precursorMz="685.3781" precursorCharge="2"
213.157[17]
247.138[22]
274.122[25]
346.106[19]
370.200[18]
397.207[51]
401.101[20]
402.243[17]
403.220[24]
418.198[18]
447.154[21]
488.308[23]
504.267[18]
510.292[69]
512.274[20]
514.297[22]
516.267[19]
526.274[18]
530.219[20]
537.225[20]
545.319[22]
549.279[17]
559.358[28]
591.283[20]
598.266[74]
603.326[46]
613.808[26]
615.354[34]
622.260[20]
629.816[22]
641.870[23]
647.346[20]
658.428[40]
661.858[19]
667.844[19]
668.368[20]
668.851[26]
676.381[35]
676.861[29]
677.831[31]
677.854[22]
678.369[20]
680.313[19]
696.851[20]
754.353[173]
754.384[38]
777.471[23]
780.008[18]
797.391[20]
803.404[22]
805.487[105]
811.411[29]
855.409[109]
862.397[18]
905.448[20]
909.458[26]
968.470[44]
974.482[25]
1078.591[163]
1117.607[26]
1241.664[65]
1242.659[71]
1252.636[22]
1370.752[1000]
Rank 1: KYGSEFVALISR
Match probability: 90%
Also possible: none close
Mods: none | Matched intensity: 18% | Organism: Flavobacterium johnsoniae
Peak annotations:
213.157[17] = ?
247.138[22] = ?
274.122[25] = ?
346.106[19] = ?
370.200[18] = ?
397.207[51] = ?
401.101[20] = ?
402.243[17] = ?
403.220[24] = ?
418.198[18] = ?
447.154[21] = ?
488.308[23] = ?
504.267[18] = ?
510.292[69] = ?
512.274[20] = ?
514.297[22] = ?
516.267[19] = ?
526.274[18] = ?
530.219[20] = ?
537.225[20] = ?
545.319[22] = ?
549.279[17] = ?
559.358[28] = y5
591.283[20] = ?
598.266[74] = ?
603.326[46] = ?
613.808[26] = ?
615.354[34] = ?
622.260[20] = ?
629.816[22] = ?
641.870[23] = ?
647.346[20] = ?
658.428[40] = y6
661.858[19] = ?
667.844[19] = ?
668.368[20] = ?
668.851[26] = ?
676.381[35] = precursor-H2O^2+
676.861[29] = precursor-NH3^2+
677.831[31] = ?
677.854[22] = ?
678.369[20] = ?
680.313[19] = ?
696.851[20] = ?
754.353[173] = ?
754.384[38] = ?
777.471[23] = ?
780.008[18] = ?
797.391[20] = ?
803.404[22] = ?
805.487[105] = y7
811.411[29] = b7
855.409[109] = ?
862.397[18] = ?
905.448[20] = ?
909.458[26] = ?
968.470[44] = ?
974.482[25] = ?
1078.591[163] = y10
1117.607[26] = ?
1241.664[65] = y11
1242.659[71] = y11 13C
1252.636[22] = ?
1370.752[1000] = ?
Probably co-isolated: LTSTITGVEM[Oxidation]FR (2+, m/z 685.85): b4 403.220, y4 598.266, y6 754.353, y7 855.409

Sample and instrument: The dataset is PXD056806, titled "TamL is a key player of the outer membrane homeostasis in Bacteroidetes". Sample: Flavobacterium johnsoniae. Sample conditions: medium: CYE medium. Protease for the digest: trypsin. These spectra were measured on timsTOF Pro.